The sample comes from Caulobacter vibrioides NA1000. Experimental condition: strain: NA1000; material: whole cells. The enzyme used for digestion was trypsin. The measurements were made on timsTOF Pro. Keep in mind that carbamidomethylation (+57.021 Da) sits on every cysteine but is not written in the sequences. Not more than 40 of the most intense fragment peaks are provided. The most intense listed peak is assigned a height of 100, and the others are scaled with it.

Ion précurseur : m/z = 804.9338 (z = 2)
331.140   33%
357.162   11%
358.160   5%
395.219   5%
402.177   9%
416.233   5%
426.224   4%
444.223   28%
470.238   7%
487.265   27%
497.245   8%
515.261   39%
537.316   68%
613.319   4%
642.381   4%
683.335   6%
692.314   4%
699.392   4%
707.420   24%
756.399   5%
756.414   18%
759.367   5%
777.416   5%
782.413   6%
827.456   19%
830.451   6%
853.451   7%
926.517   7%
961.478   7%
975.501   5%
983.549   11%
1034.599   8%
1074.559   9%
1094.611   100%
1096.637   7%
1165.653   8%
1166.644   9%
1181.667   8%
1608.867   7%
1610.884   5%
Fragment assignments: 1094.611: y11 | 515.261: b5 | 331.140: b3 | 444.223: b4 | 487.265: a5 | 827.456: y8 | 756.414: y7 | 497.245: b5-18 | 1165.653: y12 | 926.517: y9 | 1608.867: precursor | 853.451: b9 | 782.413: b8 | 699.392: y6
Leading candidate: SGWLAPAVAGGPAWLR (possible, 50%); else SGWIAPAVAGGPAWLR (possible, 50%)
The I/L forms fit the peaks equally well.